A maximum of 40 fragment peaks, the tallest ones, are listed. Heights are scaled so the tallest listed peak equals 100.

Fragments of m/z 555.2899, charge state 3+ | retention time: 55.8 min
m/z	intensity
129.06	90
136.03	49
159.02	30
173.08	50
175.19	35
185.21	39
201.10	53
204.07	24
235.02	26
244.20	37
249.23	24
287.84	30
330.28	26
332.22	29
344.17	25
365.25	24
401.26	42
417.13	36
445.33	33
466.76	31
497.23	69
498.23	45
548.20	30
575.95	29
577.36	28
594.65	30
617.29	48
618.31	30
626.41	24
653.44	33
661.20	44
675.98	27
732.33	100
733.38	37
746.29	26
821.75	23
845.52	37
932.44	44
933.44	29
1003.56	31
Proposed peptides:
#1 M[Oxidation]SIEALASLDGDLKGK, very strong
PTMs: oxidation on M1
Chemical formula: C70H122N18O26S
Precursor error: -1.2 ppm
Matched intensity: 43%
Cleavages seen: 9 of 15
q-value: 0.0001
Stretches of unproven order: M1-S2, I3-E4, A7-S8, L9-D10, G11-D12, G15-K16
Labelled peaks: 129.06: y1-H2O | 204.07: y2 | 235.02: b2 | 332.22: y3 | 401.26: b8-H2O++ | 445.33: y4 | 466.76: y9++ or b9++ | 548.20: b5 | 594.65: y12++ | 617.29: y6 | 661.20: b6 | 732.33: y7 or b7 | 845.52: y8 | 932.44: y9 or b9 | 1003.56: y10

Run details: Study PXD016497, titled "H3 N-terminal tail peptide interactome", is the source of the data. The sample under study is from Xenopus laevis. Conditions of this sample: material: egg extract; extract: biotinylated H3.3 N-terminal tail peptide pull-down, streptavidin beads. Enzyme used for proteolysis: trypsin. Instrument: Orbitrap Fusion, HCD. Fragment m/z values are accurate only to about 0.5.